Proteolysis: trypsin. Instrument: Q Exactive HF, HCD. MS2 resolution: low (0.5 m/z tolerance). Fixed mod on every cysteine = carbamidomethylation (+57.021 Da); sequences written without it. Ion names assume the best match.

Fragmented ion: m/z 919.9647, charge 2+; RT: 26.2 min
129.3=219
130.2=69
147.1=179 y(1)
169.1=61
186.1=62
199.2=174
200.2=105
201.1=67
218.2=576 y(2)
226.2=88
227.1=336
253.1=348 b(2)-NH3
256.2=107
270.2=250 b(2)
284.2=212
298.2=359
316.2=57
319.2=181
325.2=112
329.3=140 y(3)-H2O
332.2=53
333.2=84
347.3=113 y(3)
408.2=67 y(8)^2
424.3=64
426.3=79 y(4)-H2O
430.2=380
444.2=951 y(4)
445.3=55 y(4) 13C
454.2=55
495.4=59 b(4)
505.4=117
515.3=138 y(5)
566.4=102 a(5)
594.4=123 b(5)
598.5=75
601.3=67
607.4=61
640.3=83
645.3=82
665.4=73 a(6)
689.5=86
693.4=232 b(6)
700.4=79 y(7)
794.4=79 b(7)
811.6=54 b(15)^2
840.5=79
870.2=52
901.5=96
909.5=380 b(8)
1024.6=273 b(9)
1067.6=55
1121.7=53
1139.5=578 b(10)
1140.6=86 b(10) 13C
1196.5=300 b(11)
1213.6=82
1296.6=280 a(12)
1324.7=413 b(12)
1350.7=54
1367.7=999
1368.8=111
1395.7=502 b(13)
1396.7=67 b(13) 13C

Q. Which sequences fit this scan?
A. LRPQVVTDDDGQAPEAK
Est. probability: 0.99
Also possible: none close

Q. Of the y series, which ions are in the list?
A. y1, y2, y3, y4, y5, y7 and y8.